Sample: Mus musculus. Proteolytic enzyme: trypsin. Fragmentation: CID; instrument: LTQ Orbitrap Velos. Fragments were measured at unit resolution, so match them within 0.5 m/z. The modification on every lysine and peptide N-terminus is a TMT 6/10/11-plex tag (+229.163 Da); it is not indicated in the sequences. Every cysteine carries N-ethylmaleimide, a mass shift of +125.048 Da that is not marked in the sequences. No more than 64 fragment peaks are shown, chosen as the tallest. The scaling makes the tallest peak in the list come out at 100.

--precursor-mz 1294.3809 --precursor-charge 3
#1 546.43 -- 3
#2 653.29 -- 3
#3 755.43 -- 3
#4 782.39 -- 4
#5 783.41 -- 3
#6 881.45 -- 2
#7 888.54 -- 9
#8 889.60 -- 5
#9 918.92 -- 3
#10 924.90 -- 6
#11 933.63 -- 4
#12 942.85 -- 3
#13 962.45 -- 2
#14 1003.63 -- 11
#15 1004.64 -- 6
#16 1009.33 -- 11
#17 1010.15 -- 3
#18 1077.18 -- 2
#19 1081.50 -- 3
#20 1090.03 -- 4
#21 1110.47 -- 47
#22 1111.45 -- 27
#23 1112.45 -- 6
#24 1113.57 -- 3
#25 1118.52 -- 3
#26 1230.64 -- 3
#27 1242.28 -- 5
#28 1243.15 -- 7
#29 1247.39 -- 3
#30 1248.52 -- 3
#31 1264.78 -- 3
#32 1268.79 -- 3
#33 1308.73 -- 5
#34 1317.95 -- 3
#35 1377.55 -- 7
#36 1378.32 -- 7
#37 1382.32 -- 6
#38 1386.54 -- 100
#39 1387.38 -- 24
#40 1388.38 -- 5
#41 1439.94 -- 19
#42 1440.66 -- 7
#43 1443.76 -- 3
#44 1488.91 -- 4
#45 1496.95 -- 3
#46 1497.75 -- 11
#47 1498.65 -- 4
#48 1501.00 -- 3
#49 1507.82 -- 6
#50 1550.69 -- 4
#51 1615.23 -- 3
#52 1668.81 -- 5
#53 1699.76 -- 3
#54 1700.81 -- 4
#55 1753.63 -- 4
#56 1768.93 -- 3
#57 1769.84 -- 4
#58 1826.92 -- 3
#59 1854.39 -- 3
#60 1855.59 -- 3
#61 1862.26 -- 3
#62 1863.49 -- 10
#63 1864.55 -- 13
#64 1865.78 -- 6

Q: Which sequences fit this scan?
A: FFEEVNDPAKNDALEKVEDDTLQGLK
Conf.: confident, 99%

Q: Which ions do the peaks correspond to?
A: y(19)++ = 1386.54; b(7) = 1110.47; b(7) iso1 = 1111.45; b(19)++ = 1439.94; y(14)++ = 1009.33; y(7) = 1003.63; b(20)++ = 1497.75; y(6) = 888.54; y(7) iso1 = 1004.64; b(18)++ = 1382.32; y(6) iso1 = 889.60; b(4) = 782.39; y(21)++ = 1501.00; y(20)++ = 1443.76; y(8) = 1118.52; y(3) = 546.43; b(17)++ = 1317.95; b(3) = 653.29; y(9)-NH3 = 1230.64; b(4) iso1 = 783.41; b(5) = 881.45

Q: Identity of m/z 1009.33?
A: The peak at m/z 1009.33 is the ion y(14)++, which here means the last 14 residues (ALEKVEDDTLQGLK), charge 2+.

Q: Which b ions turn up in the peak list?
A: b3, b4, b5, b7, b17, b18, b19 and b20.